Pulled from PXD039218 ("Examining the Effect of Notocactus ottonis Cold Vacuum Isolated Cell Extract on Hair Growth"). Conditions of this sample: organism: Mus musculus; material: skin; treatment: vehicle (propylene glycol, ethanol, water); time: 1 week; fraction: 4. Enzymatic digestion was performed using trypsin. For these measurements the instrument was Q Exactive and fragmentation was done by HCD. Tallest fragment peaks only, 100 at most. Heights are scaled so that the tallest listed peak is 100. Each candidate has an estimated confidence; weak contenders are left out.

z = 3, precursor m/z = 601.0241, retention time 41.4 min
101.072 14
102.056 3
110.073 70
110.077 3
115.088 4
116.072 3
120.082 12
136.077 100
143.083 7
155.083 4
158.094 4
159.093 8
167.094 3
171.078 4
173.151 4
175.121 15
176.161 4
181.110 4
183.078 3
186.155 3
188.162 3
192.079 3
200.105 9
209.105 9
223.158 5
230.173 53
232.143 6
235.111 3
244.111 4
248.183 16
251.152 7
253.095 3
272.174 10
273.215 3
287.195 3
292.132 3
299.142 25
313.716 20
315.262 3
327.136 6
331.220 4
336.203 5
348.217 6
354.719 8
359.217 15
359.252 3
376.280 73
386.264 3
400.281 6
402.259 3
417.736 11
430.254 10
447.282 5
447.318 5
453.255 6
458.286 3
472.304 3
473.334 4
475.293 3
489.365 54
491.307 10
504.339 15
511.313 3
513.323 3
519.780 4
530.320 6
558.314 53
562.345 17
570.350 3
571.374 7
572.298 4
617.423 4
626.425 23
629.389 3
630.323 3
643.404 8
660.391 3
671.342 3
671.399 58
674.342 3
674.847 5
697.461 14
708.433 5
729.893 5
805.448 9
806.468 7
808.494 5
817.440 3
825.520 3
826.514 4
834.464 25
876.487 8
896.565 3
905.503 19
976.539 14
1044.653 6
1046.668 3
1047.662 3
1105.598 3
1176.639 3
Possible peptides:
  [TMT6plex]-EAQLYAAQAHLK[TMT6plex] | 0.99
Elemental formula: C76[13C]8H135N19[15N]2O22; Error: +11.4 ppm; Intensity explained: 66%; Cleavages seen: 11 of 11; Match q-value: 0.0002; Source protein: Nuclear autoantigenic sperm protein (Nasp, Q99MD9); Location: 522-533; Neutral mass: 1800.050 Da
Interpreted peaks:
  101.07 immonium Q
  102.06 immonium E
  110.07 immonium H
  115.09 internal AA-CO
  136.08 immonium Y
  143.08 internal AA
  181.11 internal AH-CO
  200.11 internal AQ
  209.11 internal AH
  223.16 internal HL-CO
  230.17 tag ion
  235.11 internal YA
  251.15 internal HL
  313.72 y3^2+
  331.22 a1
  359.22 b1
  359.25 y1-NH3
  376.28 y1
  402.26 a2
  430.25 b2
  489.37 y2
  530.32 a3
  558.31 b3
  626.43 y3
  643.40 a4
  671.40 b4
  697.46 y4
  806.47 a5
  808.49 y5-NH3
  817.44 b5-NH3
  825.52 y5
  834.46 b5
  896.57 y6
  905.50 b6
  976.54 b7